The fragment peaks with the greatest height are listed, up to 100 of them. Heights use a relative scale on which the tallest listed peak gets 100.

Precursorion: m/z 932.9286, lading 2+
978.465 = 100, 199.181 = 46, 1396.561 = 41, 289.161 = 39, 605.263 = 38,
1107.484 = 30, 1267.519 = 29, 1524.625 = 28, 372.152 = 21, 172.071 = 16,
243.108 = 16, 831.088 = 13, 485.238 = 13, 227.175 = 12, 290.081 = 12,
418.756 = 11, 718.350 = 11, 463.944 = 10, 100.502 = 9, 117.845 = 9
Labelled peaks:
m/z 289.161: y2 +NR
m/z 605.263: y5 +NSD
m/z 718.350: y6 +L
m/z 978.465: y8 +PY
m/z 1267.519: y10 +C[Carbamidomethyl]E
m/z 1396.561: y11 +E
m/z 1524.625: y13 +GA
m/z 227.175: b2 +IL
m/z 199.181: a2
m/z 172.071: int. NG
m/z 243.108: int. NGA
m/z 290.081: int. EC[Carbamidomethyl]
m/z 372.152: int. NGAE
Peptide matches:
#1 ILNGAEC[Carbamidomethyl]EPYLNSDNR - 0.99
PTMs: carbamidomethylation on C7; Mass error: +0.3 ppm; Explained intensity: 81%; Bond coverage: 8 of 15; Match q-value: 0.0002

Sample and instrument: The digestion used trypsin. Mass spectrometer: Q Exactive HF. Fragmentation method: HCD.